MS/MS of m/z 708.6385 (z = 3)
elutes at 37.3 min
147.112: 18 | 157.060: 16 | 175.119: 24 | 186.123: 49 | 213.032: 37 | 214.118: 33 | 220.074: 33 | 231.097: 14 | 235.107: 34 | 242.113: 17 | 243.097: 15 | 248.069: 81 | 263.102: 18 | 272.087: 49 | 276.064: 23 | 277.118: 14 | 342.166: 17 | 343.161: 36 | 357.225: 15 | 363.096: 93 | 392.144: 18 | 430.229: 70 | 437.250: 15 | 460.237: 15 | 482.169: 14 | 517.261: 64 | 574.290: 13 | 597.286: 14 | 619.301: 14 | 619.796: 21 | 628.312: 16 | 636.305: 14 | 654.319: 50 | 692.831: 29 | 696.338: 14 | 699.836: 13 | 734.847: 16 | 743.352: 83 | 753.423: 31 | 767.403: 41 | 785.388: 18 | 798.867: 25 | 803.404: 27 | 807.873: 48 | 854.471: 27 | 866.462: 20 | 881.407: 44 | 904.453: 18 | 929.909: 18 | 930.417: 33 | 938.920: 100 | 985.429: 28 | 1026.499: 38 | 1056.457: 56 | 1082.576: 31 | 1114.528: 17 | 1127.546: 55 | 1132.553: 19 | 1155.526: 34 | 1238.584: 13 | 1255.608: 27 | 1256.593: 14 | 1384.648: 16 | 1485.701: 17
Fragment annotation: 147.112 y1+, 430.229 y3+, 517.261 y4+, 654.319 y5+, 767.403 y6+, 1026.499 y8+, 1127.546 y9+, 1255.608 y10+, 628.312 y10++, 1384.648 y11+, 692.831 y11++, 1485.701 y12+, 743.352 y12++, 807.873 y13++, 881.407 y14++, 938.920 y15++, 248.069 b2+, 363.096 b3+, 636.305 y5-H2O+, 1238.584 y10-NH3+, 619.301 y10-H2O++, 619.796 y10-NH3++, 798.867 y13-H2O++, 929.909 y15-H2O++, 220.074 a2+, 231.097 internal ET, 235.107 internal DF-CO, 263.102 internal DF, 276.064 internal C[Carbamidomethyl]D, 277.118 internal FE, 392.144 internal DFE, 437.250 internal VLHS, 930.417 y15-H2O++ iso1
Suggested sequence: SC[Carbamidomethyl]DFETEQTC[Carbamidomethyl]VLHSPE[Carbamidomethyl]K (confidence 70%)
Measured neutral mass: 2122.894 Da

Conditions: This sample is of Arabidopsis thaliana origin. The study determines the structure and flexibility of the plant TPLATE endocytic complex by integrative structural approaches including crosslinking mass spectrometry. Peptides were generated by digestion with trypsin.